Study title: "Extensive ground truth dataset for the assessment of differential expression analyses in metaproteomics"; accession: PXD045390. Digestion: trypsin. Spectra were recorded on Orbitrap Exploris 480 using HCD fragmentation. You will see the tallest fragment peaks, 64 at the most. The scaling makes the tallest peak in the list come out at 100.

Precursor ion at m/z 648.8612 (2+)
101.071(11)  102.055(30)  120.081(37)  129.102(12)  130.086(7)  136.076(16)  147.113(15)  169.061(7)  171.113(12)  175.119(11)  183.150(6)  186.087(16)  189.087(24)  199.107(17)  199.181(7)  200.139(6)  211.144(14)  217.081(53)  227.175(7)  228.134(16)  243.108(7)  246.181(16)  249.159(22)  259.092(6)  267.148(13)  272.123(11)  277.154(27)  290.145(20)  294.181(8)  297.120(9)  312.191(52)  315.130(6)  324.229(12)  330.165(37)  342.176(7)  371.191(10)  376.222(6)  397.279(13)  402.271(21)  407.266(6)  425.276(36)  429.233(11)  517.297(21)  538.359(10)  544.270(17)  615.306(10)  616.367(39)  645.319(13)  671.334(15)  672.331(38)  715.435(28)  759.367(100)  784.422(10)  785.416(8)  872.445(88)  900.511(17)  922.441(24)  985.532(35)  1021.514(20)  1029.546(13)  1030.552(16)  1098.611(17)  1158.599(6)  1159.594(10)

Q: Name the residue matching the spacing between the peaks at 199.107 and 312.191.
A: Subtraction gives 113.084, which matches the residue mass of leucine or isoleucine (L/I) (113.084).

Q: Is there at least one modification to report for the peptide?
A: Nope.

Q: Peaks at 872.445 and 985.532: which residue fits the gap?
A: The interval measures 113.087 and matches leucine or isoleucine (L/I), residue mass 113.084.

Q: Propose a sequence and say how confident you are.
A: TPLIISGPLDDR (near certain, 99%)

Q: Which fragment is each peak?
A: y7 = 759.37, y8 = 872.45, b3 = 312.19, y6 = 672.33, b4 = 425.28, y9 = 985.53, y2 = 290.15, y10 = 1098.61, b2 = 199.11, a4 = 397.28, a2 = 171.11, int PLI = 324.23, y1 = 175.12, b5 = 538.36, y5 = 615.31, b3-H2O = 294.18, b4-H2O = 407.27
Further peaks fit a co-eluting peptide: SEIVQNLEEGQVVDGVVK (3+, m/z 648.01): y1 = 147.11, b2 = 217.08, y2 = 246.18, b3 = 330.17, y4 = 402.27, b4 = 429.23, y5 = 517.30, y6 = 616.37, b6 = 671.33, y7 = 715.44, b7 = 784.42, y9 = 900.51, y11 = 1158.60